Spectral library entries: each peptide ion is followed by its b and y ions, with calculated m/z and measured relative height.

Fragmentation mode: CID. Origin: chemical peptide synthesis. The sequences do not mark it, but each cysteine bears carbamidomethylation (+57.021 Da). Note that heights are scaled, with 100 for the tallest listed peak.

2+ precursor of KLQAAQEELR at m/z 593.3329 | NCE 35
175.119 3 y1
242.186 14 b2
288.203 70 y2
370.245 9 b3
417.246 18 y3
441.282 12 b4
472.743 3 y8++
512.319 13 b5
529.285 12 y9++
546.288 17 y4
640.378 6 b6
674.347 27 y5
745.384 50 y6
769.420 11 b7
816.421 97 y7
898.463 56 b8
944.480 100 y8
1011.547 9 b9
1057.564 62 y9

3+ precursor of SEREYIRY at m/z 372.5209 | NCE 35
182.081 14 y1
187.095 2 b3++
217.082 13 b2
226.137 5 y3++
251.616 9 b4++
307.668 10 y4++
333.148 17 b5++
338.182 40 y2
389.690 4 b6++
450.240 100 y6++
451.266 75 y3
467.741 25 b7++
502.226 12 b4
514.762 24 y7++
614.330 10 y4
665.289 8 b5

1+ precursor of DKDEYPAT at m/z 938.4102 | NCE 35
288.155 1 y3
359.156 6 b3
451.219 7 y4
488.199 4 b4
580.261 2 y5
651.262 100 b5
695.288 10 y6
748.315 6 b6
819.352 41 b7
823.383 7 y7

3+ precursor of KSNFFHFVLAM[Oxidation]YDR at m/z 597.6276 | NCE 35
175.119 4 y1
227.108 1 y3++
290.146 2 y2
300.626 2 y4++
336.145 2 y5++
381.190 36 b6++
392.687 6 y6++
442.221 3 y7++
453.209 13 y3
454.724 44 b7++
477.246 3 b4
504.259 54 b8++
515.755 12 y8++
560.801 34 b9++
584.284 12 y9++
600.245 2 y4
624.314 12 b5
657.819 4 y10++
669.837 12 b11++
671.282 66 y5
731.353 5 y11++
751.368 4 b12++
761.373 39 b6
784.366 93 y6
788.374 15 y12++
808.882 16 b13++
831.890 100 y13++
883.434 39 y7
908.441 6 b7
1007.510 7 b8
1030.503 14 y8
1120.594 2 b9
1167.562 1 y9

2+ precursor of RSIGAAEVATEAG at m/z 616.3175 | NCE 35
276.119 2 y3
357.224 2 b3
377.167 4 y4
392.719 2 b8++
428.238 5 b9++
448.204 6 y5
478.762 8 b10++
485.283 5 b5
543.283 33 b11++
547.272 12 y6
556.320 9 b6
578.801 100 b12++
676.315 2 y7
685.363 10 b7
747.352 2 y8
784.431 19 b8
855.468 20 b9
956.516 10 b10
1085.559 7 b11

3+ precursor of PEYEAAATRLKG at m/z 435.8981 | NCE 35
204.134 3 y2
227.103 27 b2
287.687 3 y5++
317.218 2 y3
323.206 9 y6++
358.724 10 y7++
390.166 10 b3
394.243 24 y8++
458.764 10 y9++
473.319 7 y4
495.238 8 b9++
519.209 13 b4
540.296 100 y10++
551.780 9 b10++
574.367 23 y5
590.246 22 b5
604.817 33 y11++
615.828 2 b11++
645.404 25 y6
661.283 13 b6
716.441 10 y7
732.320 2 b7
787.478 15 y8
916.521 2 y9

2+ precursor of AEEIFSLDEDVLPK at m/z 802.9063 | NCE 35
244.166 24 y2
330.130 12 b3
357.250 36 y3
443.214 20 b4
456.318 8 y4
464.753 1 y8++
508.269 2 y9++
571.345 15 y5
581.803 3 y10++
590.282 25 b5
638.345 2 y11++
677.314 14 b6
700.388 22 y6
702.866 9 y12++
767.388 6 y13++
790.398 14 b7
815.415 65 y7
905.425 9 b8
928.499 36 y8
1015.531 100 y9
1034.468 6 b9
1149.495 7 b10
1162.599 82 y10
1248.563 46 b11
1275.683 16 y11
1361.647 64 b12
1404.726 5 y12
1458.700 2 b13

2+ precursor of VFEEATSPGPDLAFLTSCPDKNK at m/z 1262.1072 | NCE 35
389.251 3 y3
504.278 1 y4
505.229 2 b4
576.266 2 b5
601.330 15 y5
677.314 2 b6
761.361 7 y6
764.346 5 b7
803.401 3 y14++
831.911 4 y15++
848.393 14 y7
880.438 26 y16++
918.420 2 b9
923.954 12 y17++
949.441 25 y8
974.478 8 y18++
1009.996 14 y19++
1062.525 19 y9
1074.518 9 y20++
1130.500 11 b11
1139.039 17 y21++
1209.593 24 y10
1212.573 4 y22++
1243.584 10 b12
1280.630 12 y11
1314.621 2 b13
1393.714 46 y12
1461.690 2 b14
1508.741 2 y13
1574.774 3 b15
1605.794 13 y14
1662.816 13 y15
1675.821 1 b16
1759.868 100 y16
1762.853 3 b17
1846.900 15 y17
1922.884 2 b18
1947.948 6 y18

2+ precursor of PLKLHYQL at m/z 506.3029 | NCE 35
211.144 13 b2
260.160 7 y2
337.187 2 y5++
339.239 9 b3
376.726 5 b6++
401.235 5 y6++
423.224 18 y3
440.756 100 b7++
452.323 10 b4
457.777 9 y7++
560.283 14 y4
589.382 34 b5
673.367 19 y5
752.445 23 b6
801.462 50 y6
880.504 3 b7
914.546 9 y7

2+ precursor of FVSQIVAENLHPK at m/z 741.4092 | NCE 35
244.166 16 y2
247.144 6 b2
334.176 2 b3
381.224 13 y3
404.719 1 y7++
454.253 2 y8++
462.235 9 b4
494.309 13 y4
510.795 3 y9++
574.825 5 y10++
575.319 30 b5
608.352 22 y5
618.341 51 y11++
619.830 17 b11++
667.875 13 y12++
668.356 14 b12++
674.387 14 b6
808.431 67 y7
874.467 9 b8
907.500 100 y8
988.510 2 b9
1020.584 26 y9
1101.594 13 b10
1148.642 5 y10
1235.674 17 y11
1238.653 51 b11
1334.743 5 y12
1335.706 12 b12

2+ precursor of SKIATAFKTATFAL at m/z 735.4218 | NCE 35
216.134 3 b2
329.218 7 b3
350.207 2 y3
360.208 1 b7++
400.255 13 b4
424.255 3 b8++
449.755 2 y8++
451.255 3 y4
474.779 3 b9++
501.303 11 b5
510.298 2 b10++
522.292 1 y5
560.822 5 b11++
571.316 1 y11++
572.340 22 b6
623.340 3 y6
634.356 33 b12++
669.874 100 b13++
691.906 5 y13++
719.409 23 b7
751.435 14 y7
847.504 8 b8
898.503 58 y8
948.551 4 b9
969.540 19 y9
1019.588 13 b10
1070.588 23 y10
1120.636 12 b11
1141.625 25 y11
1254.709 17 y12
1267.704 4 b12